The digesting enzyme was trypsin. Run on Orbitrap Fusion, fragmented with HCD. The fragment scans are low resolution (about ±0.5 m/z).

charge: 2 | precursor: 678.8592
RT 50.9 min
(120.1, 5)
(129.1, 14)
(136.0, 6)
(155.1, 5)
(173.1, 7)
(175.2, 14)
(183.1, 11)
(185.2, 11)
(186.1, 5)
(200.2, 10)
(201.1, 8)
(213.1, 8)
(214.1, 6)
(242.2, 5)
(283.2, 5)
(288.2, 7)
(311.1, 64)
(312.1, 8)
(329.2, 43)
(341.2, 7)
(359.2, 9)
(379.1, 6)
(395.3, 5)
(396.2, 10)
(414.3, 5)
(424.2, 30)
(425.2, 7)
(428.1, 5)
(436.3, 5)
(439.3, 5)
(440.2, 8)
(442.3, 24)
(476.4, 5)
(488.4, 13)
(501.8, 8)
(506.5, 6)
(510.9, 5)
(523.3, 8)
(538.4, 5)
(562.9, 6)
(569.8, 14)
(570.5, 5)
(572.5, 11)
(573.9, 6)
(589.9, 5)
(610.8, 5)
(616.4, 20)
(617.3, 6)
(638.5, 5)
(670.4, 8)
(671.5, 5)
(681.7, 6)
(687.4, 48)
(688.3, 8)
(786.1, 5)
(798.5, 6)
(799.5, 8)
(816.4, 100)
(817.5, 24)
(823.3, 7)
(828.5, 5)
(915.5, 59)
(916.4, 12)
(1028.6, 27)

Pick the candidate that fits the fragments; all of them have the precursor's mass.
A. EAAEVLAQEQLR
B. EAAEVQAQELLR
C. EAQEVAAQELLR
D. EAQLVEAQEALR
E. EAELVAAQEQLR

D - EAQLVEAQEALR.

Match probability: 0.99
Fragment matches:
173.1: a2
175.2: y1
183.1: b2-H2O
201.1: b2
288.2: y2
311.1: b3-H2O
329.2: b3
341.2: y3-H2O
359.2: y3
414.3: a4
424.2: b4-H2O
442.3: b4
488.4: y4
523.3: b5-H2O
569.8: y10-H2O++
616.4: y5
617.3: y5 isotope
687.4: y6
688.3: y6 isotope
798.5: y7-H2O
799.5: y7-NH3
816.4: y7
817.5: y7 isotope
915.5: y8
916.4: y8 isotope
1028.6: y9